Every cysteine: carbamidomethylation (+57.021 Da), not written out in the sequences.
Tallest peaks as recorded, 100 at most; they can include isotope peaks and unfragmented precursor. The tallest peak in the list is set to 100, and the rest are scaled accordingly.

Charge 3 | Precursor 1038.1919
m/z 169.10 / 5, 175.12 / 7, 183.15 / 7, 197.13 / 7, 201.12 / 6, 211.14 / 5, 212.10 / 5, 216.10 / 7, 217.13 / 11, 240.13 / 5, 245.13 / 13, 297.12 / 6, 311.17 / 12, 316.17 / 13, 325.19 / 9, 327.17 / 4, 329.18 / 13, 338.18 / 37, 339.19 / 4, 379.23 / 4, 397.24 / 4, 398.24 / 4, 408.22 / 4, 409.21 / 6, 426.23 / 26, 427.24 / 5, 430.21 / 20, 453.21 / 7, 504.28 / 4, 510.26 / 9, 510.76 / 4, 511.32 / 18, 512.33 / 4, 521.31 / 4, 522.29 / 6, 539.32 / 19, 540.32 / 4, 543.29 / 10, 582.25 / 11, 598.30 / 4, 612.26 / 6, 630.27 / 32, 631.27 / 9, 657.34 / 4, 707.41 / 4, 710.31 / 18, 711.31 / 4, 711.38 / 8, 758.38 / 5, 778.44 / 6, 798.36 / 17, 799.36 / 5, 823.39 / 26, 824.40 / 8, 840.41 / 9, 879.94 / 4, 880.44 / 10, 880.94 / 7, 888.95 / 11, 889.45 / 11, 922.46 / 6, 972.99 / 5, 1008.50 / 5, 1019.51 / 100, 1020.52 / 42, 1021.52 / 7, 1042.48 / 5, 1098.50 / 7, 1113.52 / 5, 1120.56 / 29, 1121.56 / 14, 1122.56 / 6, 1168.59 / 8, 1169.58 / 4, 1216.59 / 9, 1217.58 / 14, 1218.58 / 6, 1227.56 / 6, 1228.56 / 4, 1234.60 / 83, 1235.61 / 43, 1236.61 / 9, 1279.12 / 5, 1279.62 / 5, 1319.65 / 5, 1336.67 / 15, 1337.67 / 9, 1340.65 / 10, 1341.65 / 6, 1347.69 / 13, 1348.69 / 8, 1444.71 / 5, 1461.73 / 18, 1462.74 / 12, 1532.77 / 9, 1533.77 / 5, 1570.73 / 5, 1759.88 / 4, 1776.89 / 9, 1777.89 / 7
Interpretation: ITNPLPAASSTDPAPFANINTPVLQEDYR 0.99
Modifications: none; Calculated mass: 3111.5513 Da; Precursor error: +0.8 ppm; Backbone bonds with an ion: 20 of 28; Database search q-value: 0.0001; From protein: Isoform 10 of Sorbin and SH3 domain-containing protein 2 (SORBS2, O94875-10); Position in protein: 27-55; Taxon: Homo sapiens; Measured neutral mass: 3111.554 Da
Assignments:
m/z 169.10: int(PA)
m/z 175.12: y1
m/z 183.15: int(PL-CO)
m/z 197.13: b2-H2O
m/z 211.14: int(PL)
m/z 212.10: int(NP)
m/z 216.10: int(TN)
m/z 217.13: int(PF-CO)
m/z 240.13: int(PAA)
m/z 245.13: int(PF)
m/z 311.17: b3-H2O
m/z 316.17: int(APF)
m/z 325.19: int(NPL)
m/z 327.17: int(PAAS)
m/z 329.18: b3
m/z 338.18: y2
m/z 339.19: y2+i
m/z 379.23: int(PLPA)
m/z 398.24: a4
m/z 408.22: b4-H2O
m/z 409.21: b4-NH3
m/z 426.23: b4
m/z 427.24: b4+i
m/z 430.21: int(PFAN)
m/z 453.21: y3
m/z 510.26: y8²⁺
m/z 510.76: y8²⁺+i
m/z 511.32: a5
m/z 512.33: a5+i
m/z 521.31: b5-H2O
m/z 522.29: b5-NH3
m/z 539.32: b5
m/z 540.32: b5+i
m/z 543.29: int(PFANI)
m/z 582.25: y4
m/z 598.30: int(PAPFAN)
m/z 657.34: int(PFANIN)
m/z 707.41: b7
m/z 710.31: y5
m/z 711.31: y5+i
m/z 758.38: y13-NH3²⁺
m/z 778.44: b8
m/z 823.39: y6
m/z 824.40: y6+i
m/z 879.94: y15-H2O²⁺
m/z 880.44: y15-NH3²⁺
m/z 880.94: y15-NH3²⁺+i
m/z 888.95: y15²⁺
m/z 889.45: y15²⁺+i
m/z 922.46: y7
m/z 972.99: y17²⁺
m/z 1019.51: y8
m/z 1020.52: y8+i
m/z 1021.52: y8+2i
m/z 1120.56: y9
m/z 1121.56: y9+i
m/z 1122.56: y9+2i
m/z 1168.59: b12
m/z 1169.58: b12+i
m/z 1216.59: y10-H2O
m/z 1217.58: y10-NH3
m/z 1218.58: y10-NH3+i
m/z 1234.60: y10
m/z 1235.61: y10+i
m/z 1236.61: y10+2i
m/z 1279.12: y24-NH3²⁺
m/z 1279.62: y24-NH3²⁺+i
m/z 1319.65: b14-NH3
m/z 1336.67: b14
m/z 1337.67: b14+i
m/z 1347.69: y11
m/z 1348.69: y11+i
m/z 1444.71: y12-NH3
m/z 1461.73: y12
m/z 1462.74: y12+i
m/z 1532.77: y13
m/z 1533.77: y13+i
m/z 1759.88: y15-NH3
m/z 1776.89: y15
m/z 1777.89: y15+i

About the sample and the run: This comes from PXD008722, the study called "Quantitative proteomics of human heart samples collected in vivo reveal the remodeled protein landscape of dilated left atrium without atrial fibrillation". Taxon: Homo sapiens. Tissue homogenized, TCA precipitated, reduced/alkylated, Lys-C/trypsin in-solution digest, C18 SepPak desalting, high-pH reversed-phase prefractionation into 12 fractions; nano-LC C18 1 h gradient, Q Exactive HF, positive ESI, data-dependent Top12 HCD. Sample details: material: right atrium biopsy; clinical group: mitral valve regurgitation; fraction: 12. Proteolysis: trypsin. The spectra were recorded with HCD fragmentation.